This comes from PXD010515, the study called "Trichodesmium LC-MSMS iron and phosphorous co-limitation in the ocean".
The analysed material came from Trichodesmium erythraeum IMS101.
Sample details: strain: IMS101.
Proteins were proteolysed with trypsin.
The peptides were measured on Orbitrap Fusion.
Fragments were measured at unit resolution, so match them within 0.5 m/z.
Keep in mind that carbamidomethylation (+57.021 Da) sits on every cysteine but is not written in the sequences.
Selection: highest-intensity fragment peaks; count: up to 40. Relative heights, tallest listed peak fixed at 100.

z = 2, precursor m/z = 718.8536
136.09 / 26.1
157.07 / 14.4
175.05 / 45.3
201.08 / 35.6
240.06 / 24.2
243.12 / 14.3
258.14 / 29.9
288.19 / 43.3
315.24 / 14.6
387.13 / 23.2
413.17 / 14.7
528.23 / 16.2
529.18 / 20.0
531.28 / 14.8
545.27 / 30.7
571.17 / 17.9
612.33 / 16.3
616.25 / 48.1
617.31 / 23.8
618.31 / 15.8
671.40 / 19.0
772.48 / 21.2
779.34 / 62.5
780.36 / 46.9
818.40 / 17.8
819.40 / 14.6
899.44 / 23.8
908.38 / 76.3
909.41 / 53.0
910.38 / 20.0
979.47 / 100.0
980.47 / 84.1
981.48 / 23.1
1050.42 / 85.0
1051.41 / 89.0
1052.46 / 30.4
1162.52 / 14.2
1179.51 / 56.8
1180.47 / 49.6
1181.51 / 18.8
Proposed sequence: SGIEAAEYAQELR
How sure: near certain, 99%
Elemental formula: C61H97N17O23
Calculated mass: 1435.6943 Da
Precursor mass error: -1.2 ppm
Backbone bonds with an ion: 9 of 12
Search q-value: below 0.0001
Species: Trichodesmium erythraeum
Neutral mass: 1435.693 Da
Order not fixed by the main ion series: S1-I3, Q10-E11
Matched peaks:
| m/z | ion |
|---|---|
| 175.05 | y1 |
| 288.19 | y2 |
| 545.27 | y4 |
| 616.25 | y5 |
| 779.34 | y6 |
| 908.38 | y7 |
| 979.47 | y8 |
| 1050.42 | y9 |
| 1179.51 | y10 |
| 258.14 | b3 |
| 387.13 | b4 |
| 529.18 | b6 |
| 157.07 | y1-18 |
| 528.23 | y4-17 |
| 1162.52 | y10-17 |
| 240.06 | b3-18 |
| 136.09 | immonium Y |
| 617.31 | y5 iso1 |
| 909.41 | y7 iso1 |
| 1180.47 | y10 iso1 |